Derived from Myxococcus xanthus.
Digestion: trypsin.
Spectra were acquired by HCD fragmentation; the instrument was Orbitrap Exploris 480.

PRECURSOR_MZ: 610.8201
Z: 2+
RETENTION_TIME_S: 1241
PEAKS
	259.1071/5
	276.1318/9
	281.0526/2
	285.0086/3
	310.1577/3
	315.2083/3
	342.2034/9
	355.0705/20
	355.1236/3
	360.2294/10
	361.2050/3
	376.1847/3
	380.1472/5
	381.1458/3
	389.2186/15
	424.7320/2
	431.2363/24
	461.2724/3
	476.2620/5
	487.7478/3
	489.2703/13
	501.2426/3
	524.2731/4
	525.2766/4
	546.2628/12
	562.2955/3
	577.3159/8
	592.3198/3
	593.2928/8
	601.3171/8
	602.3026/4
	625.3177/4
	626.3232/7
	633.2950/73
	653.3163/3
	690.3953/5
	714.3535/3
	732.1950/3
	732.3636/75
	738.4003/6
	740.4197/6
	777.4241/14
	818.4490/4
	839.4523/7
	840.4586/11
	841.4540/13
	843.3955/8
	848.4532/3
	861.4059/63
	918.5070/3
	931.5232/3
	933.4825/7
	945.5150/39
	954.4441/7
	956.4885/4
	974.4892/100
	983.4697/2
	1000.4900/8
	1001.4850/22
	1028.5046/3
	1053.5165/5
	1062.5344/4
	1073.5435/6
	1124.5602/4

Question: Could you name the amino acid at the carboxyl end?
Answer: Arginine, symbol R.

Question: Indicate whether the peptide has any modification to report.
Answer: Modifications to report: none.

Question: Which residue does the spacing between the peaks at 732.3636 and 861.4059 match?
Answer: Spacing 129.0423 -> glutamate (E), residue mass 129.0426.

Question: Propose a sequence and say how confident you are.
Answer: FVLEVSDGQAR (confidence 90%)

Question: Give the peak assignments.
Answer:
431.2363  y4
546.2628  y5 +D
633.2950  y6 +S
732.3636  y7 +V
861.4059  y8 +E
974.4892  y9 +L
487.7478  y9 2+
360.2294  b3 +FVL
489.2703  b4 +E
714.3535  y7-H2O
843.3955  y8-H2O
1028.5046  b10-H2O
461.2724  a4
602.3026  prec-NH3 2+
342.2034  int(VLE)
Probable co-eluting peptide: AFC[Carbamidomethyl]TLTYDVK (2+), giving y3 361.2050, y4 524.2731, y5 625.3177, y6 738.4003, y7 839.4523